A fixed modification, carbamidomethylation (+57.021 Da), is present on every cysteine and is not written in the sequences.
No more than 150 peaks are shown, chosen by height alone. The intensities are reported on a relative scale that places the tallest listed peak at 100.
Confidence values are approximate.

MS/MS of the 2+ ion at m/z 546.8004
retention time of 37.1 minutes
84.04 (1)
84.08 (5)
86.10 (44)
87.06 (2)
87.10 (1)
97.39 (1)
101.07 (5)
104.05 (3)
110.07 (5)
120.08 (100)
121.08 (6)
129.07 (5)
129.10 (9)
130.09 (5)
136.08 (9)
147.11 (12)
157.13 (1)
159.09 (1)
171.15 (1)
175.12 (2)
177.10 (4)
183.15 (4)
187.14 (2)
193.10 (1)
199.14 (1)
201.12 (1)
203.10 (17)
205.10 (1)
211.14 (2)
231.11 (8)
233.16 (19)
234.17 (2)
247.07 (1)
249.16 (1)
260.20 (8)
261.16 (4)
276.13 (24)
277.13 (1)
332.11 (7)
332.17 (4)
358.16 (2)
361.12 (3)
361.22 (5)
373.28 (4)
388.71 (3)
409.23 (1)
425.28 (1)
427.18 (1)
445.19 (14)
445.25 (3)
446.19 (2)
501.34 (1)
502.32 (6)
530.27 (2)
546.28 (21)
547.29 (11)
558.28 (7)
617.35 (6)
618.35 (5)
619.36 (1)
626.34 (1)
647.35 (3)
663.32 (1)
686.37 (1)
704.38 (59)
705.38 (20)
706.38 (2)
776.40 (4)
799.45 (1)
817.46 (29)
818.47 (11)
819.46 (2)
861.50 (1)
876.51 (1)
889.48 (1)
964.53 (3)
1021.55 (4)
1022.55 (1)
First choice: AGFISDELIK (0.99)
Modifications: none | Calculated monoisotopic mass: 1091.5863 Da | Precursor mass error: -0.0 ppm | Matched intensity: 76% | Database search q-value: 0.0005
Fragment annotation:
84.04,imm(E-H2O)
84.08,imm(K-NH3)
86.10,imm(L/I)
87.10,imm(L/I) isotope
101.07,a2
120.08,imm(F)
121.08,imm(F) isotope
129.07,b2
129.10,y1-H2O
130.09,y1-NH3
147.11,y1
177.10,int. GF-CO
201.12,int. IS
205.10,int. GF
233.16,int. FI-CO
234.17,int. FI-CO isotope
260.20,y2
261.16,int. FI
276.13,b3
277.13,b3 isotope
332.11,int. SDE
358.16,int. DEL
373.28,y3
409.23,y7++
445.19,int. ISDE
446.19,int. ISDE isotope
502.32,y4
617.35,y5
618.35,y5 isotope
619.36,y5 2nd isotope
686.37,y6-H2O
704.38,y6
705.38,y6 isotope
706.38,y6 2nd isotope
799.45,y7-H2O
817.46,y7
818.47,y7 isotope
964.53,y8
1021.55,y9
1022.55,y9 isotope

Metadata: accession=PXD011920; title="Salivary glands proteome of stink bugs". The enzyme used for digestion was trypsin. These spectra were measured on Q Exactive Plus.